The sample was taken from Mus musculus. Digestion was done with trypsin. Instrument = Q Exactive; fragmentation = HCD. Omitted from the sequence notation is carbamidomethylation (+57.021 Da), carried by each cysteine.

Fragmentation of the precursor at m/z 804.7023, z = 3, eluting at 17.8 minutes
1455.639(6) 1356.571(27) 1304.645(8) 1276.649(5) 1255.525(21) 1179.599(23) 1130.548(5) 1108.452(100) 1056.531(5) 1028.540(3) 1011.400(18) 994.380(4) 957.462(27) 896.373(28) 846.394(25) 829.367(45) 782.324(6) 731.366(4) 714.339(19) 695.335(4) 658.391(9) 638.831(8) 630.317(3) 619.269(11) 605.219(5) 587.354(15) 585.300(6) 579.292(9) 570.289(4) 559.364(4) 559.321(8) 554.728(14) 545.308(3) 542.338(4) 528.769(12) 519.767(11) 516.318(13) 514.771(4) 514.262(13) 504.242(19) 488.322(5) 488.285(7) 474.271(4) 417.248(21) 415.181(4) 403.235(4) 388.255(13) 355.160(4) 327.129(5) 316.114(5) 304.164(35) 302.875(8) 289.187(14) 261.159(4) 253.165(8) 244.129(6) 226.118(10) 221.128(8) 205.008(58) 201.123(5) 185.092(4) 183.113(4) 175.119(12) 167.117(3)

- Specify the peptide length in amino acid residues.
  A total of 20 residues.

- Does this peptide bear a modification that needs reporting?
  The answer is no.

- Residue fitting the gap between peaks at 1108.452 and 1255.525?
  Gap of 147.073 observed, consistent with residue mass 147.068 for phenylalanine (F).

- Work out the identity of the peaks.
  175.119: y1, 183.113: int VT-H2O, 201.123: int VT, 244.129: int DK, 253.165: b2-NH3, 304.164: y2, 316.114: int EDA, 327.129: int PDN, 504.242: y4, 514.262: b4, 519.767: b9-H2O²⁺, 528.769: b9²⁺, 554.728: y9²⁺, 570.289: b10-H2O²⁺, 579.292: b10²⁺, 585.300: b5, 605.219: int PDNYD, 619.269: y5, 714.339: b6, 782.324: y6, 829.367: b7, 896.373: y7, 957.462: b8, 994.380: y8-NH3, 1011.400: y8, 1028.540: a9, 1056.531: b9, 1108.452: y9, 1255.525: y10, 1276.649: a11, 1304.645: b11, 1356.571: y11, 1455.639: y12

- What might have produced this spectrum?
  IREDAEDKVTFPDNYDAEER
Confidence: high, 99%
Next best: none in contention